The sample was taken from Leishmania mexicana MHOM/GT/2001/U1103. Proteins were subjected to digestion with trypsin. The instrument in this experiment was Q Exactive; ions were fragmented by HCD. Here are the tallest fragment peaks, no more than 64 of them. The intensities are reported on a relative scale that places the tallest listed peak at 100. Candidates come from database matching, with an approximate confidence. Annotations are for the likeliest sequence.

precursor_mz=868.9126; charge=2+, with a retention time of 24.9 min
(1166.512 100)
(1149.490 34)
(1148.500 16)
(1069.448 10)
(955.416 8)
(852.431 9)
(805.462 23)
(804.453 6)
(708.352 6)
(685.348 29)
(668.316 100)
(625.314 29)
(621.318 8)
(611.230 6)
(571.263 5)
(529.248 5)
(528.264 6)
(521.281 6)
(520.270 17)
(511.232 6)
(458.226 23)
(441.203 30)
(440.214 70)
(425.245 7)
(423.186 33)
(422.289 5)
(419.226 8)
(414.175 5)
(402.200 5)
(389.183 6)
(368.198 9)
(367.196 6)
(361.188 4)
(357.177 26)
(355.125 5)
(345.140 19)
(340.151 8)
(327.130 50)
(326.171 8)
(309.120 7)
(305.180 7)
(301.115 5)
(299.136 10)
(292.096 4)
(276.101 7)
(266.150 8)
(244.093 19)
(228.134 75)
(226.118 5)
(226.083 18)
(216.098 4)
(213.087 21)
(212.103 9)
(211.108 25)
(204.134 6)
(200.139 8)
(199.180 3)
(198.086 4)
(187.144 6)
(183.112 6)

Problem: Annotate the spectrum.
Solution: internal TN-18 = 198.086; a2 = 200.139; y2 = 204.134; b2-17 = 211.108; internal PN = 212.103; internal TN = 216.098; internal NE-18 = 226.083; b2 = 228.134; internal NE = 244.093; internal PNS = 299.136; y3 = 305.180; internal NET-18 = 327.130; b3-17 = 340.151; internal NET = 345.140; b3 = 357.177; y4-17 = 402.200; y4 = 419.226; b4-18 = 440.214; b4-17 = 441.203; b4 = 458.226; y5 = 520.270; y6 = 621.318; y7 = 708.352; y9 = 955.416; y10 = 1069.448; y11-18 = 1148.500; y11-17 = 1149.490; y11 = 1166.512

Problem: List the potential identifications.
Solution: LNETIPNSC(+57.02)STTNTGK
Match probability: 99%

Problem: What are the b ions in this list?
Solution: b2, b3 and b4.

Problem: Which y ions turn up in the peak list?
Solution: y2, y3, y4, y5, y6, y7, y9, y10 and y11.